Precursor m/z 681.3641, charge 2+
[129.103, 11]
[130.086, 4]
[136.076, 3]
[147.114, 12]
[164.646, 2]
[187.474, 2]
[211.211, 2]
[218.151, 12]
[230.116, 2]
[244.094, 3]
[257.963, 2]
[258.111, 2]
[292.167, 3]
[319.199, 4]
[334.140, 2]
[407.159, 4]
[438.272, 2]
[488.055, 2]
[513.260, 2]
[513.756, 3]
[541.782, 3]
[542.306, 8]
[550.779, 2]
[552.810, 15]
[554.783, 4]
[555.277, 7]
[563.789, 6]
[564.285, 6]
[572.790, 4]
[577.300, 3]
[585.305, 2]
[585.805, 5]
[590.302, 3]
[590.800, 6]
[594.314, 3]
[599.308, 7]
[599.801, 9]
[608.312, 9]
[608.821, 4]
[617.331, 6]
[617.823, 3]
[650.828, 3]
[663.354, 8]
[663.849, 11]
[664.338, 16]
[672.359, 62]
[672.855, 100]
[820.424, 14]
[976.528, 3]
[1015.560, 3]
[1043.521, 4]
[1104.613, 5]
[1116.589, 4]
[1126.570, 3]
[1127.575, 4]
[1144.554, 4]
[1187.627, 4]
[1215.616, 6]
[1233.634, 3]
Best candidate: QEKRPPGSYTAK (99%)
Molecular formula: C59H96N18O19
Monoisotopic mass: 1360.7099 Da
Precursor mass error: +2.7 ppm
Intensity explained: 77%
Source protein: Histidine biosynthesis bifunctional protein HisIE (hisI, A0A1M6IUC1)
Residues: 171-182
Order not fixed by the main ion series: P5-Y9
Annotated peaks: 147.114: y1 | 218.151: y2 | 319.199: y3 | 820.424: y8 | 976.528: y9 | 1104.613: y10 | 552.810: y10++ | 1233.634: y11 | 617.331: y11++ | 258.111: b2 | 542.306: b4 | 1043.521: b9 | 1144.554: b10 | 572.790: b10++ | 1215.616: b11 | 608.312: b11++ | 129.103: y1-H2O | 130.086: y1-NH3 | 608.821: y11-NH3++ | 513.260: b9-H2O++ | 513.756: b9-NH3++ | 1126.570: b10-H2O | 563.789: b10-H2O++ | 564.285: b10-NH3++ | 599.308: b11-H2O++ | 599.801: b11-NH3++ | 230.116: a2 | 1116.589: a10 | 1187.627: a11 | 672.359: parent-H2O++ | 672.855: parent-NH3++ | 136.076: imm. Y | 1127.575: b10-H2O 13C

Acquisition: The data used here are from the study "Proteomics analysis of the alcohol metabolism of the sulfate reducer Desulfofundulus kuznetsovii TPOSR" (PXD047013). The sample originates from Desulfofundulus sp. TPOSR. Sample details: strain: TPOSR (DSM 110707); genome: GCF_011393055.1; material: cells; treatment: lactate (20 mM) as electron donor; time: mid-exponential phase. Proteins were subjected to digestion with trypsin. For these measurements the instrument was Orbitrap Exploris 480 and fragmentation was done by HCD.